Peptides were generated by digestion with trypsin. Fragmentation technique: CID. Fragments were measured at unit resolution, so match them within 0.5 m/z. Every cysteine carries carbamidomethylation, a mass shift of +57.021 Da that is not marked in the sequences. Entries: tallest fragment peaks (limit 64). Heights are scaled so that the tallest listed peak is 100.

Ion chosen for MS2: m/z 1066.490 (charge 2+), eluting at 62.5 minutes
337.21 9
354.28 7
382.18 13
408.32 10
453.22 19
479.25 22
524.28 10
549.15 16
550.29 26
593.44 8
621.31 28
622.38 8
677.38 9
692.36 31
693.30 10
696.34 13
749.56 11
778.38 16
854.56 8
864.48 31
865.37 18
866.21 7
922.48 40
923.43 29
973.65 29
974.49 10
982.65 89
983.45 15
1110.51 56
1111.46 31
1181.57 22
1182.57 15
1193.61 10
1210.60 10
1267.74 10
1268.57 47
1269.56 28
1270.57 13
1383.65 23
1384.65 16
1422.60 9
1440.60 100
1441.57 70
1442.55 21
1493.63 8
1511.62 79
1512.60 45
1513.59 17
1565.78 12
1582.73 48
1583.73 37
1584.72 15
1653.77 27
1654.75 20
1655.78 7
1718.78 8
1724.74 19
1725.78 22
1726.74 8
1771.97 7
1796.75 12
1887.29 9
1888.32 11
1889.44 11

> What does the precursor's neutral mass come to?
2130.965 Da, the result of (m/z minus 1.00728) times 2.

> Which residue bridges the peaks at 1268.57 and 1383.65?
The gap comes to 115.08. The residue that fits is aspartate (D), residue mass 115.03.

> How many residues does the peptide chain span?
It has 24 residues.

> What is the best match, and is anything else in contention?
PAPAAAAAAGDSASTGSTQGMDAR
Reliability: very strong, 99%
Close rivals: none

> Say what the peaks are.
549.15 [y5]; 677.38 [y6]; 778.38 [y7]; 865.37 [y8]; 922.48 [y9]; 1110.51 [y11]; 1181.57 [y12]; 1268.57 [y13]; 1383.65 [y14]; 1440.60 [y15]; 1511.62 [y16]; 1582.73 [y17]; 1653.77 [y18]; 1724.74 [y19]; 982.65 [y22 2+]; 337.21 [b4]; 408.32 [b5]; 479.25 [b6]; 550.29 [b7]; 621.31 [b8]; 692.36 [b9]; 749.56 [b10]; 864.48 [b11]; 1210.60 [b15]; 1267.74 [b16]; 1771.97 [b21]; 1422.60 [y15-H2O]; 1493.63 [y16-H2O]; 973.65 [y22-H2O 2+]; 1565.78 [b19-H2O]; 593.44 [a8]; 622.38 [b8 M+1]; 693.30 [b9 M+1]; 866.21 [y8 M+1]; 923.43 [y9 M+1]; 1111.46 [y11 M+1]; 1182.57 [y12 M+1]; 1269.56 [y13 M+1]; 1384.65 [y14 M+1]; 1441.57 [y15 M+1]; 1512.60 [y16 M+1]; 1654.75 [y18 M+1]; 1725.78 [y19 M+1]